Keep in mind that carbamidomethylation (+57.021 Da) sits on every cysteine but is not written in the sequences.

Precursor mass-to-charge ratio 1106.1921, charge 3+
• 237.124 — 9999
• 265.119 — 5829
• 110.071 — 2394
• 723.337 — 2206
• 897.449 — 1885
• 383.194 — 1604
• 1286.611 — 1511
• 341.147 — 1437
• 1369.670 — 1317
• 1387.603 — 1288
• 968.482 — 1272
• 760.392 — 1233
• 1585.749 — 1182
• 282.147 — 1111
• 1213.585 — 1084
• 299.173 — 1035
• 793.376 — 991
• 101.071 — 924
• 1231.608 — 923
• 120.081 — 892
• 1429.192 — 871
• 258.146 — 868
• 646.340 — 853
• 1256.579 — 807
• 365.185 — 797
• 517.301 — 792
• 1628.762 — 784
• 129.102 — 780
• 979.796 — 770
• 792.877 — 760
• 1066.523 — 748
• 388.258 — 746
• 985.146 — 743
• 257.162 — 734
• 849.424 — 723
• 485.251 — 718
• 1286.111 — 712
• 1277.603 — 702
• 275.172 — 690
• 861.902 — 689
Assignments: [(275.172, "y2"), (388.258, "y3"), (517.301, "y4"), (646.340, "y5"), (760.392, "y6"), (897.449, "y7"), (968.482, "y8"), (1256.579, "y10"), (1369.670, "y11"), (1585.749, "y13"), (793.376, "y13++"), (861.902, "y14++"), (1286.111, "y21++"), (265.119, "b2"), (129.102, "y1-H2O"), (257.162, "y2-H2O"), (258.146, "y2-NH3"), (1277.603, "y21-NH3++"), (237.124, "a2"), (282.147, "internal PPS"), (341.147, "internal PQD"), (383.194, "internal PPST"), (101.071, "Q immonium"), (110.071, "H immonium"), (120.081, "F immonium"), (1286.611, "y21++ iso1")]
Suggested sequence: TYVPPSTPQDLFTFHTDLCQAHNEELQK
Posterior probability: 0.90
Modifications: only the fixed ones
Calculated monoisotopic mass: 3315.5506 Da
Error: +1.2 ppm
Matched intensity: 76%
Protein: Afamin isoform X1 (AFM, A0A6J2DHZ3)
Precursor neutral mass: 3315.554 Da
Residues the ladder does not order: T1-Y2, V3-T7, P8-F14, T16-D17, C19-Q20, Q27-K28

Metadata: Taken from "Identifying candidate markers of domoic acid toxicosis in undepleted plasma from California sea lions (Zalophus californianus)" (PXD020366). Organism of origin: Zalophus californianus. Proteolysis was carried out with trypsin. Mass spectrometer used: Orbitrap Fusion Lumos.